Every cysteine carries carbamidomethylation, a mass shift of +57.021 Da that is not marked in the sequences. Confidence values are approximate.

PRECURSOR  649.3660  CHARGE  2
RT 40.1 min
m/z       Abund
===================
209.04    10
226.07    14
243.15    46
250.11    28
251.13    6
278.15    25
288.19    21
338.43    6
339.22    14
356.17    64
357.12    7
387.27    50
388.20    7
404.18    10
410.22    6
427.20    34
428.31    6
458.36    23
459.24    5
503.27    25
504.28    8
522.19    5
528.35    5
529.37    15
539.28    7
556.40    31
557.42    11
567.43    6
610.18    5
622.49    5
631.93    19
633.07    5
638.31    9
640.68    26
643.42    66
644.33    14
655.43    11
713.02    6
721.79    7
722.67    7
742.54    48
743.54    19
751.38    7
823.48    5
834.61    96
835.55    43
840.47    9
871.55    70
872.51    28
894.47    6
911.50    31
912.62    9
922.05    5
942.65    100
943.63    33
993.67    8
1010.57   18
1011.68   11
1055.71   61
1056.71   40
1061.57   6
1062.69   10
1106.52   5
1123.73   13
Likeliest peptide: NQLAEVNAAVIR (secure, 99%)
Modifications: none
Chemical formula: C55H96N18O18
Mass error: +1.9 ppm
Matched intensity: 74%
Backbone bonds with an ion: 10 of 11
Order not fixed by the main ion series: N1-Q2
Fragment matches: 226.07 is b2-NH3, 243.15 is b2, 288.19 is y2, 339.22 is b3-NH3, 356.17 is b3, 357.12 is b3 M+1, 387.27 is y3, 388.20 is y3 M+1, 410.22 is b4-NH3, 427.20 is b4, 428.31 is b4 M+1, 458.36 is y4, 459.24 is y4 M+1, 529.37 is y5, 539.28 is b5-NH3, 556.40 is b5, 557.42 is b5 M+1, 638.31 is b6-NH3, 640.68 is precursor-H2O²⁺, 643.42 is y6, 644.33 is y6 M+1, 655.43 is b6, 742.54 is y7, 743.54 is y7 M+1, 751.38 is b7-H2O, 823.48 is b8-NH3, 840.47 is b8, 871.55 is y8, 872.51 is y8 M+1, 894.47 is b9-NH3, 911.50 is b9, 912.62 is b9 M+1, 942.65 is y9, 943.63 is y9 M+1, 993.67 is b10-NH3, 1010.57 is b10, 1011.68 is b10 M+1, 1055.71 is y10, 1056.71 is y10 M+1, 1123.73 is b11

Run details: Biological source: Cutibacterium granulosum DSM 20700. Cleaved with trypsin. For these measurements the instrument was Orbitrap Fusion Lumos and fragmentation was done by CID. Fragment masses are of low resolution, good to about 0.5 m/z.